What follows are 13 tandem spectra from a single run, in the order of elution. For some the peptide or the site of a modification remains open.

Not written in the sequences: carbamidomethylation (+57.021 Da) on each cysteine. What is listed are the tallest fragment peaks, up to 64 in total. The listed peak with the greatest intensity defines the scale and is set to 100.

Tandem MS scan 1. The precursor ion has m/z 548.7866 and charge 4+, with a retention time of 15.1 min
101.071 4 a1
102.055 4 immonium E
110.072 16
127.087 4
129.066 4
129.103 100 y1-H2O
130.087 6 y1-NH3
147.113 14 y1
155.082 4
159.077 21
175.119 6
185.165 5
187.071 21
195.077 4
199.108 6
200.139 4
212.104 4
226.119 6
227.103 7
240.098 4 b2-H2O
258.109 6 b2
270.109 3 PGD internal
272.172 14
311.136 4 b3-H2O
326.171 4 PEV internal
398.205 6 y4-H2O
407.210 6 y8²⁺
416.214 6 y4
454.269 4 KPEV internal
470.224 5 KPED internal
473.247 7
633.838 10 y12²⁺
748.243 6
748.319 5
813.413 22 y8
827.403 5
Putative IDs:
* QEAKPEDKPEVKPGDKPGDK (prob. 90%)
Chemical formula: C94H154N26O34; Bond coverage: 5 of 19

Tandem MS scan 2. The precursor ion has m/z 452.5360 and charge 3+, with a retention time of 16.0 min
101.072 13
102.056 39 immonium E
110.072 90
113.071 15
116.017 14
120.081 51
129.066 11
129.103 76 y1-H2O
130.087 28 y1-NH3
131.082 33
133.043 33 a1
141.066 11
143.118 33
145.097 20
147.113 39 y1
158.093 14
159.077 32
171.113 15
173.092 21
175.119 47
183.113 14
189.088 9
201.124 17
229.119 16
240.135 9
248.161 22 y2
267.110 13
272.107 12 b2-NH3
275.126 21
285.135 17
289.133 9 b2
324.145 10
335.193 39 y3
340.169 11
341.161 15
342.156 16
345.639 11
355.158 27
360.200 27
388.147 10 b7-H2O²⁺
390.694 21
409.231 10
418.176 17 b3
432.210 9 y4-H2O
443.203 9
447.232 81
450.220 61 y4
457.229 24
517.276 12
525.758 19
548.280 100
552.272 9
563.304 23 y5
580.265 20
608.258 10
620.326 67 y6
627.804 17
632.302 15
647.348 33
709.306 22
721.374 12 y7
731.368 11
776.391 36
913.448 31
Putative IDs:
* CKECGTGLDSTK (prob. 99%)
Chemical formula: C52H90N16O22S2; Bond coverage: 9 of 11
Likely co-fragmented peptide: TGFHHEVTSGQR, 3+, precursor 452.55. Ions: 159.077 (b2), 175.119 (y1), 360.200 (y3), 443.203 (b4), 447.232 (y4), 548.280 (y5), 580.265 (b5), 647.348 (y6), 709.306 (b6), 776.391 (y7), 913.448 (y8)

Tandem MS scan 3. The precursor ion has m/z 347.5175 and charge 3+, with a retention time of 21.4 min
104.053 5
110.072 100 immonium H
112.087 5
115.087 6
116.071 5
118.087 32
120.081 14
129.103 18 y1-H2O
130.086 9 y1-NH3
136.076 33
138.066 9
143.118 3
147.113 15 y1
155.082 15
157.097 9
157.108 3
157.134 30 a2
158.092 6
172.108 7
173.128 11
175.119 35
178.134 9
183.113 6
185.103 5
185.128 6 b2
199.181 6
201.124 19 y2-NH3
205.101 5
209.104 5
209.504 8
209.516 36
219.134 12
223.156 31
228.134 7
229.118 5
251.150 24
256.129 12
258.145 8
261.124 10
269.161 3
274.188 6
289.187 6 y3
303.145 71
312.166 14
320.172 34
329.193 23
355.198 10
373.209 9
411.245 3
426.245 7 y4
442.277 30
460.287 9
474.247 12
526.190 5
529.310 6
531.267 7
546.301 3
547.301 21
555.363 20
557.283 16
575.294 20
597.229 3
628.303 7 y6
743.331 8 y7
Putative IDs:
* ALLDSDHAAK (prob. 85%)
Chemical formula: C44H73N13O16; Bond coverage: 6 of 9; Species: Macrostomum lignano

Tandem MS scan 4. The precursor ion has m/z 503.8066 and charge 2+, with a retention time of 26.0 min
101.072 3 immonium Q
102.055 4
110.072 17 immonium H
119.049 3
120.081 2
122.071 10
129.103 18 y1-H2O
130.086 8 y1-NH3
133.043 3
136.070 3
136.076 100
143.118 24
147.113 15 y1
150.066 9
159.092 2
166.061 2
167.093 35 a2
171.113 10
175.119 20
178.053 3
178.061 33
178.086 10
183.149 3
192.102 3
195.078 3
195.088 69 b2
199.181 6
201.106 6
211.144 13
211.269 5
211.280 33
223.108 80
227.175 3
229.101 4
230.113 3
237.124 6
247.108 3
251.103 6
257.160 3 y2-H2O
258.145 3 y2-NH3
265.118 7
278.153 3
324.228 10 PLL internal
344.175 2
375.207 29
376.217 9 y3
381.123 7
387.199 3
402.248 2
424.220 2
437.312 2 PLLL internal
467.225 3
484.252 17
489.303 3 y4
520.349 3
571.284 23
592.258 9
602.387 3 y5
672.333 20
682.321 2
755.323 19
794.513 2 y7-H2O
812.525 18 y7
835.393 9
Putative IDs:
* GHPLLLTQK (prob. 85%)
Chemical formula: C46H79N13O12; Bond coverage: 5 of 8

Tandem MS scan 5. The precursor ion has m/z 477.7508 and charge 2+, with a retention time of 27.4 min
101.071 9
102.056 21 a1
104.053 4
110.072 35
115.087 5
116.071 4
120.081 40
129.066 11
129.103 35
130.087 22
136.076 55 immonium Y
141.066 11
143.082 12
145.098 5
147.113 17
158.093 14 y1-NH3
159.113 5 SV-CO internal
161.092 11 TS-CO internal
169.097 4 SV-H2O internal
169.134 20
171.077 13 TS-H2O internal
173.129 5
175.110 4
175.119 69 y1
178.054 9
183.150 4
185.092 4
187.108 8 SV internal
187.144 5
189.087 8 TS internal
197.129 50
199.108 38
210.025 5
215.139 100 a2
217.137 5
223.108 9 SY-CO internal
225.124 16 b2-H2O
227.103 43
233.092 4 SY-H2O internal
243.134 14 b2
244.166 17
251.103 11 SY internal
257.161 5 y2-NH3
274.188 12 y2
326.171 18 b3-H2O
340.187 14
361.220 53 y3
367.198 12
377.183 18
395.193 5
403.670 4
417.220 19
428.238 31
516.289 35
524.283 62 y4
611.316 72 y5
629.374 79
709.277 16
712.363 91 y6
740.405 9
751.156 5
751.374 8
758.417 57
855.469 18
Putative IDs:
* ELTSYSVR (prob. 95%)
Chemical formula: C41H67N11O15; Bond coverage: 6 of 7

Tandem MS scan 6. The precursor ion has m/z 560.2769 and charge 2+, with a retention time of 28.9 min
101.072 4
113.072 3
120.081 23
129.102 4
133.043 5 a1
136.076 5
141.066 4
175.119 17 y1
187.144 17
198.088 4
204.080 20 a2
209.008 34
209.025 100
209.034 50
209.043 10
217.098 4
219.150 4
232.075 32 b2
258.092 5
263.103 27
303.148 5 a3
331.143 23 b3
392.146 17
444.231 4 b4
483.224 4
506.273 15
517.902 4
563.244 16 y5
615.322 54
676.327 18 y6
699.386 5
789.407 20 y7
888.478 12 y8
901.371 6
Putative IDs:
* CAVLISGEDR (prob. 90%)
Chemical formula: C45H78N14O17S; Bond coverage: 5 of 9

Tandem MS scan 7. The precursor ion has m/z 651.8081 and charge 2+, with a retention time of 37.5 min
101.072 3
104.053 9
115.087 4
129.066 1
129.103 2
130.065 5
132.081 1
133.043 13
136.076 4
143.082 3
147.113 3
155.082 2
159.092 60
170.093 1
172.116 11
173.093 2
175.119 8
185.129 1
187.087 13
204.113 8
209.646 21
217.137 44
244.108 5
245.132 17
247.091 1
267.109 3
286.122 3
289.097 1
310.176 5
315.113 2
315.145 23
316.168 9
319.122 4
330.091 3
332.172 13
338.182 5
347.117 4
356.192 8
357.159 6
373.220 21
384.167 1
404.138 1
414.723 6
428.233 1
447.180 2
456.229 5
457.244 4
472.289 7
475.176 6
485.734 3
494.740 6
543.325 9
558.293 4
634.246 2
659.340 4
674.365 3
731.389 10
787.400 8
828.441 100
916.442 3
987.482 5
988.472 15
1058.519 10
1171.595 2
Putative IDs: no peptide assigned
Part of the spectrum fits: MLAAEGATTFYK, 2+, precursor 651.82. Ions: 147.113 (y1), 245.132 (b2), 310.176 (y2), 316.168 (b3), 457.244 (y3), 558.293 (y4), 659.340 (y5), 787.400 (y7), 916.442 (y8), 987.482 (y9), 1058.519 (y10), 1171.595 (y11)

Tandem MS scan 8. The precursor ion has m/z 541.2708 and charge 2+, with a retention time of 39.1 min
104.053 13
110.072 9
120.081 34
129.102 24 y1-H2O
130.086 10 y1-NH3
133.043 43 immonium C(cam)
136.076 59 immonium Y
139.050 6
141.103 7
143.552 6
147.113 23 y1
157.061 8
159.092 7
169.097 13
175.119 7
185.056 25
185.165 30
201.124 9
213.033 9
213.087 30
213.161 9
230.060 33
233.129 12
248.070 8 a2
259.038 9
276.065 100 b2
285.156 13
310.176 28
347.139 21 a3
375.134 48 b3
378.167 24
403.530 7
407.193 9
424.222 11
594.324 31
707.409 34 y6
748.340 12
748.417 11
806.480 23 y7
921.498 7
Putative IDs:
* DCVNLYAVK (prob. 45%)

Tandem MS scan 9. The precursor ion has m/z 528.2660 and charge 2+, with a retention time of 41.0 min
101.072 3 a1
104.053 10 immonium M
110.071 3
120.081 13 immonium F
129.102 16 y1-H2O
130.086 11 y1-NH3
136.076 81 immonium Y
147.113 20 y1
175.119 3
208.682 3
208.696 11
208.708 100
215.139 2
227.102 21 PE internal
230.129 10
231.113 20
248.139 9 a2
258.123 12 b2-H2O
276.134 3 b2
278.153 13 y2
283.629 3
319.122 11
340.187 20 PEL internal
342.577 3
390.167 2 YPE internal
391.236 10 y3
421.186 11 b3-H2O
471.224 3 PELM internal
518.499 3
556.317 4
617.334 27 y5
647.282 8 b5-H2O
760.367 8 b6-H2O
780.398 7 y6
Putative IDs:
* QFYPELMK (prob. 90%)
Chemical formula: C50H74N10O13S; Bond coverage: 5 of 7

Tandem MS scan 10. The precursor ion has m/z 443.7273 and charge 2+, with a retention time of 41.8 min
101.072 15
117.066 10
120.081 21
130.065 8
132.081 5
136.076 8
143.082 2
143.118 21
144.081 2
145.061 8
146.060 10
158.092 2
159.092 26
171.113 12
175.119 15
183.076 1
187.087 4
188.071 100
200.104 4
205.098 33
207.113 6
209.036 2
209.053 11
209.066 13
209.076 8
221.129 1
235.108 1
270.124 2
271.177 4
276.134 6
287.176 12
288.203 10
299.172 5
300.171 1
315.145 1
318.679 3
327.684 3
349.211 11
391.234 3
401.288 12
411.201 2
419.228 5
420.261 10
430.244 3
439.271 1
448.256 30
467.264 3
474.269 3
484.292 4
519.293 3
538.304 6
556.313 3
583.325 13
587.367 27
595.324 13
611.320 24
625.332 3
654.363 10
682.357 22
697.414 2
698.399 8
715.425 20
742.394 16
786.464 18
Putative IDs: unknown
Part of the spectrum fits: VAQWLLR, 2+, precursor 443.27. Ions: 171.113 (b2), 175.119 (y1), 288.203 (y2), 299.172 (b3), 401.288 (y3), 587.367 (y4), 715.425 (y5), 786.464 (y6)

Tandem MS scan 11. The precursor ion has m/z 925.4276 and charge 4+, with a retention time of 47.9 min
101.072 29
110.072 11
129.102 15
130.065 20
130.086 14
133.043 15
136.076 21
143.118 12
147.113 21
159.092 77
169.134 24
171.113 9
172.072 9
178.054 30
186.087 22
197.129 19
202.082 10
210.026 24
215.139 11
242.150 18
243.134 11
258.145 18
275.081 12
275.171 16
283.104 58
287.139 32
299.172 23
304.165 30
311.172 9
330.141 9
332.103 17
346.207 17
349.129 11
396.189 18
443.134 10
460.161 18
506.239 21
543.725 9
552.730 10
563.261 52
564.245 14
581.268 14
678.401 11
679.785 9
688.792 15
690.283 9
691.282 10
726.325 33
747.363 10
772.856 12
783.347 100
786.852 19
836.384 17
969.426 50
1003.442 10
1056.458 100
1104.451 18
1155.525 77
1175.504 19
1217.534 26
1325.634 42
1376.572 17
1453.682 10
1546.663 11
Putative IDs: not identified

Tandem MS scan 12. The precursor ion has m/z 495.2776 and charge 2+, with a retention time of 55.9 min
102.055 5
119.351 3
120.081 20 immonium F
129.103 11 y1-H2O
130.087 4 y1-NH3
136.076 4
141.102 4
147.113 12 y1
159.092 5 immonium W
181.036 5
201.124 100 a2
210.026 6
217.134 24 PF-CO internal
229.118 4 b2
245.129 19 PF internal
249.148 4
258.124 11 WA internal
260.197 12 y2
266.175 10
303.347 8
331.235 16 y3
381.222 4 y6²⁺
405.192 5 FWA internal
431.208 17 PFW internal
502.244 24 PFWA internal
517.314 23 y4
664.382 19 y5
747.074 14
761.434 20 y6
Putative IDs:
* DLPFWALK (prob. 95%)
Chemical formula: C50H72N10O11; Bond coverage: 6 of 7

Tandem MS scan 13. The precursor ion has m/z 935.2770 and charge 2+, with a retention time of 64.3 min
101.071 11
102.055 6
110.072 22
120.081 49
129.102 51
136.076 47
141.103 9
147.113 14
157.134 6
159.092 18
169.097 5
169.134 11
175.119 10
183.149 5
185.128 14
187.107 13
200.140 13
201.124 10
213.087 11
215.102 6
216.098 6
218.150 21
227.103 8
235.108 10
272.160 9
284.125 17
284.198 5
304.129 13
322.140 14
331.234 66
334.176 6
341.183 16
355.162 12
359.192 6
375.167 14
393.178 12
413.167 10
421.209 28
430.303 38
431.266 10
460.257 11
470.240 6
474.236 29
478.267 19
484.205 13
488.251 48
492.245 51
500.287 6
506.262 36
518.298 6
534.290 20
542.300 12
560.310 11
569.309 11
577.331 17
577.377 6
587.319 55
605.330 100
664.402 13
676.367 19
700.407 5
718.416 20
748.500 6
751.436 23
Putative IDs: none found

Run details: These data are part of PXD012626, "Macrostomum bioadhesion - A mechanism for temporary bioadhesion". The sample comes from Macrostomum lignano. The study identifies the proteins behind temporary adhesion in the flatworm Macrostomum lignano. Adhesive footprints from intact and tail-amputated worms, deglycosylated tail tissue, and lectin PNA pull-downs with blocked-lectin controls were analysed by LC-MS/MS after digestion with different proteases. Footprint, tail tissue or PNA pull-down proteins reduced (DTT), alkylated (iodoacetamide), digested with trypsin, chymotrypsin, V8, LysC or LysN, ZipTip C18 cleanup; nano-HPLC C18 column coupled to Q Exactive. The digest was prepared with trypsin. Instrument = Q Exactive; fragmentation = HCD.